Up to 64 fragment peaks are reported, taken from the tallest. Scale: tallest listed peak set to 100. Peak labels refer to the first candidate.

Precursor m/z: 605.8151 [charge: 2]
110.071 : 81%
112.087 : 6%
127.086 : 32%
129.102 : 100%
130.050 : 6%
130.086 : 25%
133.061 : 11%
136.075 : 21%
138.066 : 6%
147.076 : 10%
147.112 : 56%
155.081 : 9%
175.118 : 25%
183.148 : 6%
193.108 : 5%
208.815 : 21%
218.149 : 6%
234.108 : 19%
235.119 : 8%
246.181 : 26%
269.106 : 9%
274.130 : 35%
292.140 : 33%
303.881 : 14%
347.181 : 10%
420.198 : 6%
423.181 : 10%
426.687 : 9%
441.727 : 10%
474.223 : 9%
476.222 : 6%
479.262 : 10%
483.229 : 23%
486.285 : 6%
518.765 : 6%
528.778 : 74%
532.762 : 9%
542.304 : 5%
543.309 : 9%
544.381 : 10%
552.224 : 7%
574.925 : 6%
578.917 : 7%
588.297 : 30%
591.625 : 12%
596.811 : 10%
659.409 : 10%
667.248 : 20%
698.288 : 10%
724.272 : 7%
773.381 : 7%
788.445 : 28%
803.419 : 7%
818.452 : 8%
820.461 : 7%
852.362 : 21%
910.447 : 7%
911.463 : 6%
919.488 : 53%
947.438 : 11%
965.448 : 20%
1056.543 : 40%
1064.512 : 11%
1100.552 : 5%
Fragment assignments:
147.112 → y1
246.181 → y2
544.381 → y5
659.409 → y6
788.445 → y7
919.488 → y8
1056.543 → y9
528.778 → y9^2
155.081 → b2
292.140 → b3
423.181 → b4
552.224 → b5
667.248 → b6
724.272 → b7
852.362 → b8
426.687 → b8^2
965.448 → b9
483.229 → b9^2
1064.512 → b10
532.762 → b10^2
129.102 → y1-H2O
130.086 → y1-NH3
274.130 → b3-H2O
947.438 → b9-H2O
474.223 → b9-H2O^2
127.086 → a2
596.811 → parent-H2O^2
235.119 → int(PH)
269.106 → int(HM)
110.071 → immonium H
Best match: GPHMEDGKLVK (firm)
Modified residues: none | Calculated mass: 1209.6176 Da | Mass error: -1.6 ppm | Backbone bonds with an ion: 9 of 10 | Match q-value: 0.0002 | Protein's organism: Homo sapiens | Residues the ladder does not order: G1-P2

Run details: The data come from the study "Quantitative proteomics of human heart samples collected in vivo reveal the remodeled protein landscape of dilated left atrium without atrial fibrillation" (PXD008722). Biological source: Homo sapiens. The sample: material: right atrium biopsy; clinical group: mitral valve regurgitation; fraction: 6. The protease here was trypsin. MS/MS on Q Exactive, fragmentation by HCD.